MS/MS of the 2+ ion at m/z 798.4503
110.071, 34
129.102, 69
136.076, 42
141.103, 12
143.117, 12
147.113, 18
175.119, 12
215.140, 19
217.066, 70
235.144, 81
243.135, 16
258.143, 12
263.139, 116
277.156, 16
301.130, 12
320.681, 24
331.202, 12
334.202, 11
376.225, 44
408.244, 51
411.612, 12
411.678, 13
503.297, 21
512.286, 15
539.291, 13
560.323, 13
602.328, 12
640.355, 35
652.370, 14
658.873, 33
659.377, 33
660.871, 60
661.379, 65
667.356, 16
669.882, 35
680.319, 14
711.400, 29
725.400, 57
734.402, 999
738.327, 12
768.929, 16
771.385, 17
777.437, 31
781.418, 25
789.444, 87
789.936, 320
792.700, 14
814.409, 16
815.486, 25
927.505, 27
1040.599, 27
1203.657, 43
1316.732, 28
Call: YVIYIERVQREK (near certain)
Modified residues: none; Formula: C73H118N20O20; Theoretical neutral mass: 1594.8831 Da; Error: +1.8 ppm; Explained intensity: 48%; Bonds covered: 9 of 11; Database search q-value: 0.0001; Precursor neutral mass: 1594.886 Da; Order not shown by the fragments: Y1-V2, Q9-R10
Fragment ions:
* 789.936 = precursor-NH3++
* 263.139 = b2
* 789.444 = precursor-H2O++
* 235.144 = a2
* 129.102 = y1-H2O
* 661.379 = b10++ M+1
* 660.871 = b10++
* 725.400 = b11++
* 408.244 = y6++
* 376.225 = b3
* 1203.657 = y9-NH3
* 136.076 = immonium Y
* 659.377 = y5
* 658.873 = y10-NH3++
* 1316.732 = y10-NH3
* 927.505 = y7-NH3
* 1040.599 = y8-NH3
* 815.486 = y6
* 781.418 = b6
* 215.140 = int. IE-CO
* 147.113 = y1
* 277.156 = int. IY
* 243.135 = int. IE
* 652.370 = b5
* 539.291 = b4
* 560.323 = y4
* 602.328 = y9-NH3++
* 258.143 = y2-H2O

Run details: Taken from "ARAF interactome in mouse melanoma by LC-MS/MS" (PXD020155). The sample material stems from Mus musculus. Recorded for this sample: strain: NRAS-mutated mouse melanoma cells; material: cultured melanoma cells; medium: HAM F-12 with 10% fetal bovine serum; extract: anti-ARAF immunoprecipitation, on-bead tryptic digest. The peptides result from digestion with trypsin. Recorded with HCD fragmentation (instrument: Q Exactive HF-X).